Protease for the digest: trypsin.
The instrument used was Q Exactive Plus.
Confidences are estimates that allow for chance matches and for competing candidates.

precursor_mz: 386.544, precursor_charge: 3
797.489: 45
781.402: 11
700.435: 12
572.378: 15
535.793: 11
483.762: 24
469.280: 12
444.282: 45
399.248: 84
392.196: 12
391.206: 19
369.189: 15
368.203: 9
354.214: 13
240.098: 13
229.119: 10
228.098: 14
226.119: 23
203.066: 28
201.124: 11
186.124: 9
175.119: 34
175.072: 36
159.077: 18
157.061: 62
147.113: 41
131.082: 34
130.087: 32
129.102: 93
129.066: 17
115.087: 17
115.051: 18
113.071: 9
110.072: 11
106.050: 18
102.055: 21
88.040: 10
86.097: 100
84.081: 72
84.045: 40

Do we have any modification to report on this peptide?
Yes. To report: deamidation on N2.

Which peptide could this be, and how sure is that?
SN[Deamidated]GTPQKPSLK
Confidence: 99%

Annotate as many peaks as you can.
86.10 → imm L/I
129.10 → y1-H2O+
399.25 → y7++
84.08 → imm K-NH3
797.49 → y7+
444.28 → y4+
147.11 → y1+
84.05 → imm Q-NH3
175.07 → a2+
131.08 → GT-CO internal
130.09 → y1-NH3+
203.07 → b2+
226.12 → PQ internal
159.08 → GT internal
572.38 → y5+
354.21 → PQK internal
469.28 → y9-H2O++
700.44 → y6+
201.12 → SL internal
535.79 → y10++

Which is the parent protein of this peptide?
Trifunctional UDP-glucose 4,6-dehydratase/UDP-4-keto-6-deoxy-D-glucose 3,5-epimerase/UDP-4-keto-L-rhamnose-reductase RHM1 (RHM1, Q9SYM5), residues 376 to 386.

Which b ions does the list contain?
b2.